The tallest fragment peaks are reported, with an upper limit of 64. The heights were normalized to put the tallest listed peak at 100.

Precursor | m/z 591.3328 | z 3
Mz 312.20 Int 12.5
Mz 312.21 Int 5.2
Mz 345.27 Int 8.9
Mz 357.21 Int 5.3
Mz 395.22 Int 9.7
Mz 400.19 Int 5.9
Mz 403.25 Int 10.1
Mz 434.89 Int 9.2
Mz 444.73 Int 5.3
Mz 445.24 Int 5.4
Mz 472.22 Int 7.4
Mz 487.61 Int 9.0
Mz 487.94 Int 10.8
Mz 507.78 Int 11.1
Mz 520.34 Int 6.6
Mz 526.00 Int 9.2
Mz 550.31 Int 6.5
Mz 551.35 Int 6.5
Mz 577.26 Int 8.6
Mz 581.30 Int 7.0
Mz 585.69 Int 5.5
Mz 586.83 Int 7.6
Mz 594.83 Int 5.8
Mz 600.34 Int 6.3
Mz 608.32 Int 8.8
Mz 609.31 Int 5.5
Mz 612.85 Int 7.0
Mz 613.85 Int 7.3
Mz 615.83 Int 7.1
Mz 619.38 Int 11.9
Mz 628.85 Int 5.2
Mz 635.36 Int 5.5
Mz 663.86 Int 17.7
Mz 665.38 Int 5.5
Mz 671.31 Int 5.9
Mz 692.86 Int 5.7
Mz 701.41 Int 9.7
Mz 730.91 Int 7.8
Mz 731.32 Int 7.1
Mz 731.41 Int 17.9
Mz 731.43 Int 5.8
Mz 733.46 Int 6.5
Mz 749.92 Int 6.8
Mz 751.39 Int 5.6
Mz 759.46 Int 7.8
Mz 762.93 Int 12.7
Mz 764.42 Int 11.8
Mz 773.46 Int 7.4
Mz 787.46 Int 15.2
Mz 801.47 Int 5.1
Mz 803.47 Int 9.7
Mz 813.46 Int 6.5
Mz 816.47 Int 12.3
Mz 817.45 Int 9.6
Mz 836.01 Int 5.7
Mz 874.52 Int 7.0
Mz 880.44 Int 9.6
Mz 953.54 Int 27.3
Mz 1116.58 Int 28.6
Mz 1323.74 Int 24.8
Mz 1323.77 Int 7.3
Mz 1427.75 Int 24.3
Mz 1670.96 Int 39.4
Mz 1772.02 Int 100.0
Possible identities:
* TPLHVASLHGWIDVVK, 99%
PTMs: none; Chemical formula: C83H130N22O21; Calculated mass: 1770.9781 Da; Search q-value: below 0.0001; Protein's organism: Arabidopsis thaliana; Neutral mass: 1770.977 Da; Order not shown by the fragments: A6-L8, W11-D13
Interpreted peaks:
  312.20 b3+
  472.22 internal GWID
  487.61 y13+++
  487.94 y13+++ M+1
  612.85 y11++
  730.91 y13++
  759.46 y6+
  787.46 y14++
  801.47 b8-H2O+
  813.46 b15++
  816.47 y7+
  953.54 y8+
  1323.74 y12+
  1427.75 b13+
  1670.96 y15+

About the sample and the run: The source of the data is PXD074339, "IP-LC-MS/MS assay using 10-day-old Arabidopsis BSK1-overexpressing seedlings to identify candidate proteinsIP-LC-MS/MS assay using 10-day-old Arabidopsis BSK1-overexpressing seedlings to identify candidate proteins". The sample under study is from Arabidopsis thaliana. The protein sample was treated with trypsin for digestion. Mass spectrometer: timsTOF Pro. Fragmentation method: CID.